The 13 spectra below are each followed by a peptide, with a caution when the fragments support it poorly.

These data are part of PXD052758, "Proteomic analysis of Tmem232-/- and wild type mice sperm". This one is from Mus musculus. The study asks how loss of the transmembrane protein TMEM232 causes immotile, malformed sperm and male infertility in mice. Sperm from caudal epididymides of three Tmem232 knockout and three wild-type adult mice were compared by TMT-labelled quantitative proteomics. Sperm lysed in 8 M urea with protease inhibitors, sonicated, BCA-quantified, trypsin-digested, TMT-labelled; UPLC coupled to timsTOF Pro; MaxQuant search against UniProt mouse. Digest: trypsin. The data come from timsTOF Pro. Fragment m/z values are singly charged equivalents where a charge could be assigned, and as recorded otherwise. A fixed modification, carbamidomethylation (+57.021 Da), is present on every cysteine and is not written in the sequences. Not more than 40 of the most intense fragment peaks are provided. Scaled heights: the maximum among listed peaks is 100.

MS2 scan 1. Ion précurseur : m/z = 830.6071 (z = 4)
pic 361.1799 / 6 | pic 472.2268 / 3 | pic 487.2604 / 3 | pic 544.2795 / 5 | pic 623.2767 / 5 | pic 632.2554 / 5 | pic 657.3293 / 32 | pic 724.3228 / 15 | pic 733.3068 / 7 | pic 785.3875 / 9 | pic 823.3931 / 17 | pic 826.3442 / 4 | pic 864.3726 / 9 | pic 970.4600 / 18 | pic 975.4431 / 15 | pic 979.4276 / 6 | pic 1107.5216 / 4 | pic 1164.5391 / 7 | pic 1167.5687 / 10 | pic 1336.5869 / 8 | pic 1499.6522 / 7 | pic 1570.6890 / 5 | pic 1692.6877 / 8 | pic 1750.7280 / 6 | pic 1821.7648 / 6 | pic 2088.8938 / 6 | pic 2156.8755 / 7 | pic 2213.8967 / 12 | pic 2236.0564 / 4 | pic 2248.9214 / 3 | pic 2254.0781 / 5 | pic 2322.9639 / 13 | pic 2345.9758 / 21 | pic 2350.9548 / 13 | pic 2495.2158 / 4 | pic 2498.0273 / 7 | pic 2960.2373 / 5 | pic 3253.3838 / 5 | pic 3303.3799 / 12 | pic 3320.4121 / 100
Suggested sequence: RWECTN[-17.0265]KP[+15.9949]CMGACVAYGDGHFVTFDGER, probability 30% / RWECTN[-17.0265]KPCM[+15.9949]GACVAYGDGHFVTFDGER, probability 20%
Measured neutral mass: 3318.399 Da
Marked peaks (first sequence):
mz,ion
361.1799,y3
472.2268,b3
623.2767,y5
632.2554,b4
724.3228,y6
733.3068,b5
823.3931,y7
826.3442,prec-NH3++++
970.4600,y8
979.4276,y18++
1107.5216,y9
1164.5391,y10
1336.5869,y12
1499.6522,y13
1570.6890,y14
2088.8938,y19
2248.9214,y20

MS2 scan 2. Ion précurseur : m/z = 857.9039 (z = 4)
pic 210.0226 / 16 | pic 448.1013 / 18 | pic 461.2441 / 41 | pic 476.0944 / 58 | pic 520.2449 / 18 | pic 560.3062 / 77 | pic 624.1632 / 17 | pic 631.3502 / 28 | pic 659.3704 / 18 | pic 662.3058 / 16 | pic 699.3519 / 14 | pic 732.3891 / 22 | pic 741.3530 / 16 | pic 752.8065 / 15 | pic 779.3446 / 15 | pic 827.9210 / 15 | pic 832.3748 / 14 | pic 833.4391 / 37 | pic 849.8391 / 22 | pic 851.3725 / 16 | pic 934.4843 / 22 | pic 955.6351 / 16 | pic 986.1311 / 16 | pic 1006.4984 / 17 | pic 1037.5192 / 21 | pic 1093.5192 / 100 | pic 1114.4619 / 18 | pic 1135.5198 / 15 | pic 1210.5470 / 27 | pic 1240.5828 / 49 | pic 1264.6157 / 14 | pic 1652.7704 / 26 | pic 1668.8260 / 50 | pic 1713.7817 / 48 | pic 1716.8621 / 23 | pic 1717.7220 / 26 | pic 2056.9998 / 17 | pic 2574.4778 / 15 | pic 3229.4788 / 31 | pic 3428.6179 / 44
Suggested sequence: TPWAAVN[+0.9840]HSSASYSNWPGHLDSQTTTAVGSAAR, probability 80%
Measured neutral mass: 3427.586 Da
Marked peaks:
mz,ion
461.2441,y5
520.2449,internal PGHLD
560.3062,y6
631.3502,y7
732.3891,y8
741.3530,b7
779.3446,b15-NH3++
832.3748,b23+++
833.4391,y9
934.4843,y10
1210.5470,b12
1264.6157,y13
1668.8260,y17

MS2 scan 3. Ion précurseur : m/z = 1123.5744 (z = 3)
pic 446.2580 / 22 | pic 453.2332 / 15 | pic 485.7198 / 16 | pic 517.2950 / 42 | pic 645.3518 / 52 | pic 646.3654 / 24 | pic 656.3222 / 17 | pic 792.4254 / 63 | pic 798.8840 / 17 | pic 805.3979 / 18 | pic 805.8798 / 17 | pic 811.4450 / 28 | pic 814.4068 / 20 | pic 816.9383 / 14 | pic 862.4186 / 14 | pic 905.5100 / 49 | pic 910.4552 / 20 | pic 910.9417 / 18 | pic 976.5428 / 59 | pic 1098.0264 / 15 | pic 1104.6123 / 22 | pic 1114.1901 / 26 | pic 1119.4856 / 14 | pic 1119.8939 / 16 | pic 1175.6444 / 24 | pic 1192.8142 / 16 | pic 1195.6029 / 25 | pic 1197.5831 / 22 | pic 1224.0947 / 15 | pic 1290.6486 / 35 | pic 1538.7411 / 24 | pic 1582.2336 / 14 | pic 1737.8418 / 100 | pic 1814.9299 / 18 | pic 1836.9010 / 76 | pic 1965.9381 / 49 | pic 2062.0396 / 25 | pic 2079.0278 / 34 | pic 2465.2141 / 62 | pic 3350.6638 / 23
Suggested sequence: LLQANRDPDTAIDDAQVELDAQALFQAGELK, probability 99%
Modifications: none | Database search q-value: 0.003 | Organism: Mus musculus | Measured neutral mass: 3367.701 Da | Order taken from the database: L1-D7, P8-A11, I12-D14, G28-K31
Marked peaks:
mz,ion
446.2580,y4
517.2950,y5
645.3518,y6
792.4254,y7
805.3979,b15++
811.4450,b7
905.5100,y8
910.4552,b17-NH3++
976.5428,y9
1104.6123,y10
1175.6444,y11
1195.6029,b11
1224.0947,b23-NH3++
1290.6486,y12
1538.7411,b14
1737.8418,b16
1836.9010,b17
1965.9381,b18
2062.0396,b19-NH3
2079.0278,b19

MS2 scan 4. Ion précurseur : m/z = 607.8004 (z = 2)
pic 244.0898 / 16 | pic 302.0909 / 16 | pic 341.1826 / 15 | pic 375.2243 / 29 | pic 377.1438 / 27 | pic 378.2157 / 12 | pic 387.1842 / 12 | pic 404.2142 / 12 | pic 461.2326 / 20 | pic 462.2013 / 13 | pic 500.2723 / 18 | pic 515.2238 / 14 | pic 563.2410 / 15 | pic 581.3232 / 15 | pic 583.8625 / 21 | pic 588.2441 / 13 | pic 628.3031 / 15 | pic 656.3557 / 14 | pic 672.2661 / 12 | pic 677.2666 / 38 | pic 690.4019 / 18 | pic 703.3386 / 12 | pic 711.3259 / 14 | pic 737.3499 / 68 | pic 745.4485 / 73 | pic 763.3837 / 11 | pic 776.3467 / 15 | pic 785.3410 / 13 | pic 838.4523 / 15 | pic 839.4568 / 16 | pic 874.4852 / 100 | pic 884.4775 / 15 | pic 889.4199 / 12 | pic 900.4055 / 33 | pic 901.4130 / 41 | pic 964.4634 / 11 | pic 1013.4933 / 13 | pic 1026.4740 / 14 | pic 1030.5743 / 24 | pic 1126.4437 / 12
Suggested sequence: NFDYHVLHVA, probability 80%
Measured neutral mass: 1213.586 Da
Marked peaks:
mz,ion
377.1438,b3
677.2666,b5
838.4523,y7
839.4568,y7 isotope
889.4199,b7
1026.4740,b8

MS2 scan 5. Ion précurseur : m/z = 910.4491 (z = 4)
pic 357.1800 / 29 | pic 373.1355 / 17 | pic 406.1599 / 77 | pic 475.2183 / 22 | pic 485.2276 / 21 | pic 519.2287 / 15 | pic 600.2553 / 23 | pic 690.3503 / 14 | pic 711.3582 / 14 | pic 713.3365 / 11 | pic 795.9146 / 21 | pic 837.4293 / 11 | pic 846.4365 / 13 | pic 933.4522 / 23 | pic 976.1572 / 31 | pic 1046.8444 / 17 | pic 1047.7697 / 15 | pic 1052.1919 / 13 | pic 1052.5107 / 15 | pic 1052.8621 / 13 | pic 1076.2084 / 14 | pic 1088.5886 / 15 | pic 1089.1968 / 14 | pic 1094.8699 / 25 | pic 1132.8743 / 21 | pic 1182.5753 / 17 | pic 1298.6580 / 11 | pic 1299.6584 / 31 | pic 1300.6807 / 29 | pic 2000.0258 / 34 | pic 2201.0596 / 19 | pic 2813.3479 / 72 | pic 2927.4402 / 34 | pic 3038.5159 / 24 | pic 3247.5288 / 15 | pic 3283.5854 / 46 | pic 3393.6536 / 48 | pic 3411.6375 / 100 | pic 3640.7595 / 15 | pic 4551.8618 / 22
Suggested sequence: NLEGADILSNTFYSN[+0.9840]GLHTPYETTIRPTASQAR, probability 85%
Modifications: deamidation on N15 | Organism: Mus musculus | Measured neutral mass: 3637.767 Da | Order taken from the database: N1-L2, G4-A5, S9-F12, S14-H18, P20-S30, A32-R33
Marked peaks:
mz,ion
357.1800,b3
373.1355,internal EGAD
485.2276,b5
600.2553,b6
713.3365,b7
795.9146,y14++
837.4293,y15-H2O++
846.4365,y15++
976.1572,y26+++
1052.1919,y28+++
1089.1968,b30+++
1094.8699,y30+++
1182.5753,y21++
2201.0596,y20
2813.3479,y25
3247.5288,b30-H2O
3393.6536,b31
3411.6375,y31

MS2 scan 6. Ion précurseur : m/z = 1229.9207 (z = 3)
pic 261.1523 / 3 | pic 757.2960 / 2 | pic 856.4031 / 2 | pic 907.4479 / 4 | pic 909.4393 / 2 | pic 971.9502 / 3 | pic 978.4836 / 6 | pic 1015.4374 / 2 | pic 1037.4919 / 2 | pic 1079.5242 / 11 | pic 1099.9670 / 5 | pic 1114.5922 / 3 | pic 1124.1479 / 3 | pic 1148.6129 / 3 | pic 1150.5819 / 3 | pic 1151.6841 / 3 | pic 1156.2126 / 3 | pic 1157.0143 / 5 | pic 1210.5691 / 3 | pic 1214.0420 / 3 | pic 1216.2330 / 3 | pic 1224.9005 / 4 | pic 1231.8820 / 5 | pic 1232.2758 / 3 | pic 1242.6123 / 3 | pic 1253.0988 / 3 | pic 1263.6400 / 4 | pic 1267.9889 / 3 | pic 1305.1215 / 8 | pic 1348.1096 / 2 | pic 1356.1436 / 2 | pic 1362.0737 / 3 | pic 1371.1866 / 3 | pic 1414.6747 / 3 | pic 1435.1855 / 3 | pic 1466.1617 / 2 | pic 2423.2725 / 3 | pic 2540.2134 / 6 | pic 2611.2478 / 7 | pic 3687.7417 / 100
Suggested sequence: CQ[-17.0265]FSLAQECLHHAQDYGGLLLLATASGNASMVNK, probability 20% / CQFSLAQ[-17.0265]ECLHHAQDYGGLLLLATASGNASMVNK, probability 20%
Measured neutral mass: 3686.740 Da
Marked peaks (first sequence):
mz,ion
261.1523,y2
907.4479,y9
978.4836,y10
1079.5242,y11
1099.9670,b19++
1263.6400,y13
1305.1215,b23++
1371.1866,y26++
3687.7417,prec

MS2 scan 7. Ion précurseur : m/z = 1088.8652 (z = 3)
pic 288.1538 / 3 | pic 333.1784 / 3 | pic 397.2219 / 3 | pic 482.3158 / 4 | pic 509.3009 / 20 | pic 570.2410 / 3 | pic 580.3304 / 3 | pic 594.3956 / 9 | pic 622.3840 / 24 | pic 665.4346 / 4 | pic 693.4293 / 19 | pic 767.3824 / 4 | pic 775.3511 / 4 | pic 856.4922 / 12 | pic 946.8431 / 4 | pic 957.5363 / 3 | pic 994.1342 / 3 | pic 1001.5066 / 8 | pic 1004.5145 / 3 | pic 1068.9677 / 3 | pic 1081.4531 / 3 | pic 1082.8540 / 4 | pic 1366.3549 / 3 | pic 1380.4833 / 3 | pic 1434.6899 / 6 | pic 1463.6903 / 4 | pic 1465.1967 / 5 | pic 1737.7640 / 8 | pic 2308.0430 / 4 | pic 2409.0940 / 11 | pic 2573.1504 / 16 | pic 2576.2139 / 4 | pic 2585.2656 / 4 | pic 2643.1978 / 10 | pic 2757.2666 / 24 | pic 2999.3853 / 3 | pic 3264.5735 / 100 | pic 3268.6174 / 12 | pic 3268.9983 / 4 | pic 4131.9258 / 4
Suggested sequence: GPLAGILAYTEDQVVSTDFN[+0.9840]GNPHSSIFDAK, probability 70% / GPLAGILAYTEDQVVSTDFNGN[+0.9840]PHSSIFDAK, probability 15%
Organism: Mus musculus | Measured neutral mass: 3263.574 Da
Marked peaks (first sequence):
mz,ion
288.1538,internal VST
333.1784,y3
509.3009,b6
594.3956,a7
622.3840,b7
665.4346,a8
693.4293,b8
767.3824,y7
775.3511,y14++
856.4922,b9
957.5363,b10
1001.5066,y9
1082.8540,prec-H2O+++
1434.6899,y13
1463.6903,y27++
1737.7640,y16
2308.0430,y21
2409.0940,y22
2585.2656,b25
2643.1978,y24
3264.5735,prec

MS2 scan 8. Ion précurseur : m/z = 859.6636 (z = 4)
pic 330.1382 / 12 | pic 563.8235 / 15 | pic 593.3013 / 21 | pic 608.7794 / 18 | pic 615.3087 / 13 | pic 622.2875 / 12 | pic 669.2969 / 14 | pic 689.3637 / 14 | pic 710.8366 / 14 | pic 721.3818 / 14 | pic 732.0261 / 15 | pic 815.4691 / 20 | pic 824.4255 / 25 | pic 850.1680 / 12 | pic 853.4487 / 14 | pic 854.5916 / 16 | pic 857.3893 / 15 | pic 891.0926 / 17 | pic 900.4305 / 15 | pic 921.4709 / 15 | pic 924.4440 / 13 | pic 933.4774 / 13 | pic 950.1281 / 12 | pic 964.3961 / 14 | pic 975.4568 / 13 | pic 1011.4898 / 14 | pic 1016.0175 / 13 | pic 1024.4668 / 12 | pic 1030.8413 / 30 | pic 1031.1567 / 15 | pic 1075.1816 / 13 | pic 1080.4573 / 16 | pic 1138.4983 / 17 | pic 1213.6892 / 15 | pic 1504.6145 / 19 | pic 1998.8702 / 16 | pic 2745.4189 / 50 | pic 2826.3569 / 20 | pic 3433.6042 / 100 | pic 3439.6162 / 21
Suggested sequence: AFQFVETHGEVCPANWTPESPTIKPSPTASK and a sodium ion in place of a proton (+21.982 Da), position not fixed by the fragments, probability 40%
Measured neutral mass: 3434.625 Da
Marked peaks:
mz,ion
563.8235,y11++
593.3013,b5
815.4691,y8
1213.6892,y12
2826.3569,y26-NH3

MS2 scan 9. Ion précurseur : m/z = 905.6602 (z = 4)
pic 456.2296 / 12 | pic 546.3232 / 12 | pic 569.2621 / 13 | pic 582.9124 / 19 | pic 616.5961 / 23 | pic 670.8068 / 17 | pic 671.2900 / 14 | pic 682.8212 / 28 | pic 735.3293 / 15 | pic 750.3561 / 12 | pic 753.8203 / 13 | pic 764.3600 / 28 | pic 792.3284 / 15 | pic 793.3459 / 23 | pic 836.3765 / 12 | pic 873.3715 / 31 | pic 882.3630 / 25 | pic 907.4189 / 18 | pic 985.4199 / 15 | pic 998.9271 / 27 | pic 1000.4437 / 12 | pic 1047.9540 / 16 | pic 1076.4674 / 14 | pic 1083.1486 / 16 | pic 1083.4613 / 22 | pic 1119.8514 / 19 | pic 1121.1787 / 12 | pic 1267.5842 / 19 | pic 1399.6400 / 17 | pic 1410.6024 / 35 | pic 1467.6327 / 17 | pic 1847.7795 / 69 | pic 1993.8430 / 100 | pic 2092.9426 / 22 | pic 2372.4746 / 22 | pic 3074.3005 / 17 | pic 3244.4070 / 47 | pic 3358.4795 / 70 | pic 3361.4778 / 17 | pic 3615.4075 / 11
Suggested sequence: YVIGLEDHVGSNDQVFTYN[+0.9840]GANLETCEHSHGR, probability 85%
Modifications: deamidation on N19 | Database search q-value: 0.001 | Measured neutral mass: 3618.612 Da | Order taken from the database: Y1-V2, G4-L5, E6-D13, F16-T17, Y18-N19, A21-T25, C26-H28, S29-R32
Marked peaks:
mz,ion
456.2296,y4
546.3232,b5
764.3600,b14++
873.3715,y15++
882.3630,y7
1119.8514,y30+++
1267.5842,b12-NH3
1399.6400,b13
1410.6024,y12
1467.6327,y13
1993.8430,y17
2092.9426,y18
3074.3005,y27
3244.4070,y29

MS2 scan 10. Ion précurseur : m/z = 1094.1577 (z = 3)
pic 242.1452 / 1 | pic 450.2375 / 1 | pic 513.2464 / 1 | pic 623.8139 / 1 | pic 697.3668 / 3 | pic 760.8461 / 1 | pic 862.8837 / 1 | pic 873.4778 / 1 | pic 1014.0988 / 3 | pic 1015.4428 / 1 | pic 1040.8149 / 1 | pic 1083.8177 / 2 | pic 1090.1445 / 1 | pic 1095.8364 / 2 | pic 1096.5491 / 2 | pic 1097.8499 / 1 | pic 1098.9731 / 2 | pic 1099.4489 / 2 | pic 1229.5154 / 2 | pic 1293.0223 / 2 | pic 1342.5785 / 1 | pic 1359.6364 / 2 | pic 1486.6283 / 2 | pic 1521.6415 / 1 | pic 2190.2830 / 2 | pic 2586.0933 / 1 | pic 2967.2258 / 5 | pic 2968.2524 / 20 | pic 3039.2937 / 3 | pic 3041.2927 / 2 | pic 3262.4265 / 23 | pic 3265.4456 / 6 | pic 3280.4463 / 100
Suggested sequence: QLAPGMVQQMQSVCSDCN[+0.9840]GEGEVINEKDR, probability 30% / QLAPGMVQQMQSVCSDCNGEGEVINEKDR via the M+1 peak, probability 20%
Measured neutral mass: 3279.451 Da
Marked peaks (first sequence):
mz,ion
242.1452,b2
450.2375,b5-NH3
697.3668,b7
760.8461,y13++
873.4778,y7
1098.9731,y19++
2968.2524,y26
3039.2937,y27
3280.4463,prec

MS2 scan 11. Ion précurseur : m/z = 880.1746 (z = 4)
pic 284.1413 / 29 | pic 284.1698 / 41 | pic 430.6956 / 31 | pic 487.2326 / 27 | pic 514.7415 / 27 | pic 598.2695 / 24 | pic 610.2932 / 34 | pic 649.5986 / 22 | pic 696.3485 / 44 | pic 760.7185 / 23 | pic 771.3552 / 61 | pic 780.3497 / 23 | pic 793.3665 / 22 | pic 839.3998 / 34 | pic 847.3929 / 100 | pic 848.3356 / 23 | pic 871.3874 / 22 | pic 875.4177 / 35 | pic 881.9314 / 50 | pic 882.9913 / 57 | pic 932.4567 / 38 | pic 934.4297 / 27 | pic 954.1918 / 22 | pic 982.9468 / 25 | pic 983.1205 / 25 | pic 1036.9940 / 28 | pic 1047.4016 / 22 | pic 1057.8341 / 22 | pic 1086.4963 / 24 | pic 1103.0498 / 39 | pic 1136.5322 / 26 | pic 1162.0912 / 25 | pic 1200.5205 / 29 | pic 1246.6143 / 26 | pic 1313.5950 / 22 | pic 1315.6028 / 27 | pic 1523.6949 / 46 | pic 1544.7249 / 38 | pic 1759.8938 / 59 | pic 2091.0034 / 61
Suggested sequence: IESSSSHVAEGQTLDLNCVVQ[+0.9840]GQAHAQVTWHK, probability 20% / IESSSSHVAEGQTLDLNCVVQGQ[+0.9840]AHAQVTWHK, probability 15% / IESSSSHVAEGQTLDLNCVVQGQAHAQ[+0.9840]VTWHK, probability 15%
Measured neutral mass: 3516.669 Da
Marked peaks (first sequence):
mz,ion
284.1698,y2
487.2326,internal LNCV
598.2695,b12-NH3++
696.3485,y12++
771.3552,b15++
875.4177,y15++
932.4567,y16++
983.1205,b28+++
1103.0498,y19++
1313.5950,b13
1523.6949,b15-H2O

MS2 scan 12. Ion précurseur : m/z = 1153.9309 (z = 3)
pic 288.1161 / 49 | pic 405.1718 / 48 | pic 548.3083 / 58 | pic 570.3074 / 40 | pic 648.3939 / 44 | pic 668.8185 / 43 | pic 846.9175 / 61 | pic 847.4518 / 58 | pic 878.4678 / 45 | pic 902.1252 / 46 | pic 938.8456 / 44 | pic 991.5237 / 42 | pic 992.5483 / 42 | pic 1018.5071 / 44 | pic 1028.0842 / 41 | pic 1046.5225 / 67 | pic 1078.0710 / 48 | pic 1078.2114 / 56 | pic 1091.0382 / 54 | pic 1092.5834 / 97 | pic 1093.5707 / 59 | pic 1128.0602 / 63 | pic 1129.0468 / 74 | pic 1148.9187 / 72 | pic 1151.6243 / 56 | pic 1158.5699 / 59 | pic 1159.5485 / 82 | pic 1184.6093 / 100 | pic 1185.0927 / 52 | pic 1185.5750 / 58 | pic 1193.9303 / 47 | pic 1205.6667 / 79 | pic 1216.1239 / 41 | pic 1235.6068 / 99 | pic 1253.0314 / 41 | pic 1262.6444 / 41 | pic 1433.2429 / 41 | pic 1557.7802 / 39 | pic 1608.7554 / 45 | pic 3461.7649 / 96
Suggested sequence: IN[+0.9840]SQRPFNAEPPPELLTEGYITPNPIFFTR, probability 35% / INSQRPFN[+0.9840]AEPPPELLTEGYITPNPIFFTR, probability 15% / INSQ[+0.9840]RPFNAEPPPELLTEGYITPNPIFFTR, probability 5%
Measured neutral mass: 3458.771 Da
Marked peaks (first sequence):
mz,ion
570.3074,y4
991.5237,y8
1046.5225,b19++
1092.5834,y9
1128.0602,b20++
1151.6243,y20++
1158.5699,b10
1184.6093,b21++
1205.6667,y10
1216.1239,y21++

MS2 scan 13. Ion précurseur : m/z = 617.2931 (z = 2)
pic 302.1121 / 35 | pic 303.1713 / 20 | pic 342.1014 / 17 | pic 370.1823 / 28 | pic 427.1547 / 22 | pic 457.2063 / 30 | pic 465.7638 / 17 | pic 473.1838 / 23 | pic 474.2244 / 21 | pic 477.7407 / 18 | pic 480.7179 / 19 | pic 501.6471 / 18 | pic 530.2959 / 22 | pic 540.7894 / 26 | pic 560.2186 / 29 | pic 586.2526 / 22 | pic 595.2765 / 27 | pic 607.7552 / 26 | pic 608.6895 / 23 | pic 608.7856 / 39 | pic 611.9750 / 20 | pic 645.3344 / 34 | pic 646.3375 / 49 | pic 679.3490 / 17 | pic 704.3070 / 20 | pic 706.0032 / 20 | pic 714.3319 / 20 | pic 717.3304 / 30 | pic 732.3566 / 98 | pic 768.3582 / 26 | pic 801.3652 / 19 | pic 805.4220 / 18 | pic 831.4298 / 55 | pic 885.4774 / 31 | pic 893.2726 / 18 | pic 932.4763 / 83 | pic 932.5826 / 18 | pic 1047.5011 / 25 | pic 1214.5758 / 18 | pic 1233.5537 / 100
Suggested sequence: WDTVSN[+0.9840]QVQR, probability 95%
Modifications: deamidation on N6 | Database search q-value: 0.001 | Organism: Mus musculus | Measured neutral mass: 1232.572 Da | Order taken from the database: Q7-R10
Marked peaks:
mz,ion
302.1121,b2
530.2959,y4
608.7856,prec-NH3++
645.3344,y5
732.3566,y6
831.4298,y7
932.4763,y8
1047.5011,y9